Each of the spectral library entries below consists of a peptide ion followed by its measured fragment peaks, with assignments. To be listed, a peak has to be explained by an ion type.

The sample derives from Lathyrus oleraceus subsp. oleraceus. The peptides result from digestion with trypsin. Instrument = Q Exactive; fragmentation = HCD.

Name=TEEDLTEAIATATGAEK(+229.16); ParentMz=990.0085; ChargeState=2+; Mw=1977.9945
Ion m/z      intensity    label
======================================
197.128      150          int. LT-H2O
201.123      151          int. DL-CO
203.103      367          a2
213.087      153          b2-H2O
215.139      76           int. LT
229.118      80           int. DL
230.170      1000         tag ion
231.097      716          b2
245.077      95           int. ED
284.123      138          int. TEA-H2O
302.135      161          int. TEA
312.155      138          int. DLT-H2O
330.165      111          int. DLT
342.129      174          b3-H2O
356.108      181          int. EED-H2O
360.139      101          b3
374.119      146          int. EED
376.275      818          y1
457.156      174          b4-H2O
475.167      134          b4
505.319      278          y2
570.242      182          b5-H2O
576.354      105          y3
633.380      396          y4
734.424      535          y5
805.461      251          y6
906.508      291          y7
959.526      115          y8-H2O
977.551      486          y8
1090.632     146          y9
How sure: confident

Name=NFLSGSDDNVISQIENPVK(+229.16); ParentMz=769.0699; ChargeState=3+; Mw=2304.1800
Ion m/z      intensity    label
======================================
120.081      328          Imm-F
169.134      107          int. PV-CO
185.056      38           int. SD-H2O
197.129      78           int. PV
201.123      59           int. LS
203.066      37           int. SD
216.098      252          int. SQ
226.082      72           int. EN-H2O
230.077      61           int. DN
230.170      486          tag ion
234.124      701          a2
243.134      67           int. IE
244.093      71           int. EN
245.092      55           b2-NH3
262.119      305          b2
286.702      122          y3^2
311.171      62           int. NPV
329.181      57           int. ISQ
345.104      57           int. DDN
357.194      60           b3-H2O
358.176      61           b3-NH3
375.202      238          b3
376.276      1000         y1
444.172      37           int. DDNV
475.344      322          y2
554.386      40           y3-H2O
572.397      968          y3
669.412      46           y4-NH3
686.440      210          y4
797.470      42           y5-H2O
815.482      137          y5
928.568      40           y6
1049.455     45           b10
How sure: confident